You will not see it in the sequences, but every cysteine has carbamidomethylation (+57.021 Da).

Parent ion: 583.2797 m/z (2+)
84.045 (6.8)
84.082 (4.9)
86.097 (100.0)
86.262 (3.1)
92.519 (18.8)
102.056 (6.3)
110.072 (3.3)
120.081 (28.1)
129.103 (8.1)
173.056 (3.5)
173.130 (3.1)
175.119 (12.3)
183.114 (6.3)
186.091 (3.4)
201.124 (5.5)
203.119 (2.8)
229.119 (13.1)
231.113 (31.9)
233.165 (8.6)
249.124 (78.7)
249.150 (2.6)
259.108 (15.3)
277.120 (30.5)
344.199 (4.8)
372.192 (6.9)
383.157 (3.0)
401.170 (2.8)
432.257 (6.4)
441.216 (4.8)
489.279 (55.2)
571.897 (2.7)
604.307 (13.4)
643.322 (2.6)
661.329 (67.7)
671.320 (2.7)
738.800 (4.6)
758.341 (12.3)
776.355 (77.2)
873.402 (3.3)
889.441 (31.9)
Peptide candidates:
1. EFLDGDGGSLR, firm, 99%
Elemental formula: C49H76N14O19
Precursor mass error: +3.2 ppm
Matched intensity: 84%
Measured neutral mass: 1164.545 Da
Specificity: one end was not made by the enzyme
Residues whose order the peaks leave open: E1-F2, G8-L10
Fragment ions: 175.119 y1, 432.257 y4, 489.279 y5, 604.307 y6, 661.329 y7, 776.355 y8, 889.441 y9, 277.120 b2, 643.322 y7-H2O, 758.341 y8-H2O, 259.108 b2-H2O, 372.192 b3-H2O, 102.056 a1, 249.124 a2, 173.056 internal DG, 173.130 internal SL-CO, 183.114 internal SL-H2O, 201.124 internal SL, 229.119 internal LD, 401.170 internal LDGD, 84.045 immonium E-H2O, 86.097 immonium L/I, 120.081 immonium F

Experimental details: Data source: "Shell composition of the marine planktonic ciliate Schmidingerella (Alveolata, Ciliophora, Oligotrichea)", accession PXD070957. The study identifies the proteins that make up the shell of the tintinnid ciliate Schmidingerella. Shells from a monoclonal culture were digested with different proteases, and the peptides were sequenced de novo by tandem MS and matched to a single-cell transcriptome-derived reference proteome. Digest samples differ only in the protease used, with no biological replication. Sample details: organism: Schmidingerella; strain: SPMC 176; material: shells; medium: artificial seawater with f/2 medium, fed Heterocapsa triquetra and Isochrysis galbana; extract: proteinase K then trypsin digest. The peptides come from proteins digested with trypsin. MS instrument: Q Exactive | fragmentation: HCD.